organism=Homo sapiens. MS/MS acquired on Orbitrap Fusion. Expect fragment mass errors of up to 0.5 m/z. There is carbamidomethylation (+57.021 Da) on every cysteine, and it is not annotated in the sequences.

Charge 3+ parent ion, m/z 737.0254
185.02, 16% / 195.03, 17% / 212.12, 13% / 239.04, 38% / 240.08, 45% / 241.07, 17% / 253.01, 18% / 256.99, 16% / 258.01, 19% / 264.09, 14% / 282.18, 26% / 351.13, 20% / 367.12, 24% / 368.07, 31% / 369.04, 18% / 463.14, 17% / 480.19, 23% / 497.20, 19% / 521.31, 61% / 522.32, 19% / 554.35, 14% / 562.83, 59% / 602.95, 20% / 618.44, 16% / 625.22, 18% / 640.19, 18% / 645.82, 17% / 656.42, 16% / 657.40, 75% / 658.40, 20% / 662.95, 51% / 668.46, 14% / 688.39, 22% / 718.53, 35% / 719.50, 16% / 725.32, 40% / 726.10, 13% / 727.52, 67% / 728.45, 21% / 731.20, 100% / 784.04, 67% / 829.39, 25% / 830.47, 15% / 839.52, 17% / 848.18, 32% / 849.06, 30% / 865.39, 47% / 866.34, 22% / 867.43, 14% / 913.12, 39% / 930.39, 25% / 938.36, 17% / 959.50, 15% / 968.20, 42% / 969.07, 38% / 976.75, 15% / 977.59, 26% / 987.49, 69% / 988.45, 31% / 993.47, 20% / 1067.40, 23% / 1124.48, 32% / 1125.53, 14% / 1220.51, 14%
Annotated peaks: 185.02: y1 | 239.04: b2-H2O | 240.08: b2-NH3 | 256.99: b2 | 264.09: y2-H2O | 282.18: y2 | 367.12: b3-H2O | 368.07: b3-NH3 | 497.20: b4-NH3 | 521.31: y5 | 522.32: y5 13C | 562.83: y11++ | 602.95: b10-H2O++ or y17-H2O+++ | 618.44: y12-H2O++ | 625.22: b5-H2O | 640.19: b11++ | 657.40: y6 | 658.40: y6 13C | 662.95: y13++ | 727.52: y14++ | 731.20: precursor-H2O+++ | 784.04: y15++ | 829.39: y8 | 830.47: y8 13C | 839.52: y16-H2O++ | 848.18: y16++ | 913.12: y17++ | 930.39: y9 | 938.36: b8-H2O | 987.49: y10 | 988.45: y10 13C | 1067.40: b9-H2O | 1124.48: y11 | 1125.53: y11 13C
Likeliest peptide: QQQEELEAEHGTGDK[Label:13C(6)15N(2)]PAAPR[Label:13C(6)15N(4)] [0.99]
Modifications: a heavy SILAC label on K15 and a heavy SILAC label on R20 | Elemental formula: C78[13C]12H143N23[15N]6O35 | Calculated mass: 2208.0526 Da | Share of listed intensity explained: 64% | Bonds covered: 14 of 19 | Source protein: Bystin (BYSL, Q13895) | Protein positions: 64-83 | Organism: Homo sapiens | Stretches of unproven order: A8-E9, G13-D14, P16-A18